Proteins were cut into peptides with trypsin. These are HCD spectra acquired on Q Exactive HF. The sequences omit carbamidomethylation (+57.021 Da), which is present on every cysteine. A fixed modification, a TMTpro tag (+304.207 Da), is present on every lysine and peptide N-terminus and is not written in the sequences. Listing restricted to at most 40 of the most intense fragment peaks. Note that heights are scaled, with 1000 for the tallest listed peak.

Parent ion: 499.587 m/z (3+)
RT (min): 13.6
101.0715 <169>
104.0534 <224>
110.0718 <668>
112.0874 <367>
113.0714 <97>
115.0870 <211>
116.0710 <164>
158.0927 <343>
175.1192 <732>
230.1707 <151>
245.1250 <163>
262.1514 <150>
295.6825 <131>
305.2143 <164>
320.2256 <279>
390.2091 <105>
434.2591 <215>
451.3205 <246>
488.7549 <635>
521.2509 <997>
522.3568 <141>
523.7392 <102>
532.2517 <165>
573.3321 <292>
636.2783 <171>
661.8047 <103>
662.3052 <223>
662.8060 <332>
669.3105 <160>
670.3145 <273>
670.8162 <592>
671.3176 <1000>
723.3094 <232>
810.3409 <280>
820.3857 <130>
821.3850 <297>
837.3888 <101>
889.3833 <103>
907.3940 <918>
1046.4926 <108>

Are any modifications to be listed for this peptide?
No modifications to list.

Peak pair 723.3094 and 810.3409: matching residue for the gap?
They sit 87.0315 apart, and that matches serine (S) (residue mass 87.0320).

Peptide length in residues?
The peptide is 10 residues long.

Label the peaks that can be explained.
175.1192 (y1 +R) | 262.1514 (y2 +S) | 390.2091 (y3 +Q) | 521.2509 (y4 +M) | 636.2783 (y5 +D) | 723.3094 (y6 +S) | 810.3409 (y7 +S) | 907.3940 (y8 +P) | 532.2517 (y9++ +R) | 434.2591 (b1 +E) | 295.6825 (b2++ +R) | 488.7549 (b6++) | 158.0927 (y1-NH3) | 245.1250 (y2-NH3) | 889.3833 (y8-H2O) | 523.7392 (y9-NH3++) | 573.3321 (b2-NH3) | 101.0715 (imm Q) | 104.0534 (imm M) | 112.0874 (imm R-NH3) | 305.2143 (whole tag)

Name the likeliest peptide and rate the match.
{"ERPSSDMQSR": "very high"}